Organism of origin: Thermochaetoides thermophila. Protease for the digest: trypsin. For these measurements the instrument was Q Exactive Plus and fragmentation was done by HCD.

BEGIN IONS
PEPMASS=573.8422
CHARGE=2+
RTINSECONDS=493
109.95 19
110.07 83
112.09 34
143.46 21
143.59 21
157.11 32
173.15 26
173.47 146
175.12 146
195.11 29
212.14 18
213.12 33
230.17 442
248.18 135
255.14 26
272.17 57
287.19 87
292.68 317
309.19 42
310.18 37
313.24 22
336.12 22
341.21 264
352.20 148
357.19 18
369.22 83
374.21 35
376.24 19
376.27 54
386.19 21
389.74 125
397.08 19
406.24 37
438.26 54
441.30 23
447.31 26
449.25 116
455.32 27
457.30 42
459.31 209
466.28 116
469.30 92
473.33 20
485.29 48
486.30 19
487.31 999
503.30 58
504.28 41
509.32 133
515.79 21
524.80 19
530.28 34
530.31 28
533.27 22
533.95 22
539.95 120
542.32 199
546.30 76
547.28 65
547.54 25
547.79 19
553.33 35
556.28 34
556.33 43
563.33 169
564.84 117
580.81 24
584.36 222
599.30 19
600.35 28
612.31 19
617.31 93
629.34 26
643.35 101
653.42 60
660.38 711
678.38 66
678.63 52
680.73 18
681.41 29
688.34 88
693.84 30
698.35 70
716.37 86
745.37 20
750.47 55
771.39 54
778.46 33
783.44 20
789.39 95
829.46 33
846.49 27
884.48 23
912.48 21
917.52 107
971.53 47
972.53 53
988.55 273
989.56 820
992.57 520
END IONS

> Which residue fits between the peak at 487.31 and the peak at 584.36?
That is a gap of 97.05, so it matches proline (P) (residue mass 97.05).

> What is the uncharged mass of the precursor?
Evaluating 2 × (m/z − 1.00728) gives 1145.670 Da.

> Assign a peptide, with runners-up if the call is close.
[Acetyl]-SK[TMT6plex]PPPPPR
Match confidence: 0.99

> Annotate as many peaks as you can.
112.09,imm. R-NH3
157.11,y1-H2O
175.12,y1
195.11,internal-PP
230.17,cleaved tag
255.14,y2-NH3
272.17,y2
341.21,b4 2+
352.20,y3-NH3
369.22,y3
389.74,b5 2+
438.26,b6 2+
449.25,y4-NH3
455.32,internal-K[TMT6plex]P
459.31,a2
466.28,y4
469.30,b2-H2O
487.31,b2
509.32,y7 2+
546.30,y5-NH3
563.33,y5
564.84,prec-H2O 2+
584.36,b3
643.35,y6-NH3
653.42,a4
660.38,y6
681.41,b4
750.47,a5
778.46,b5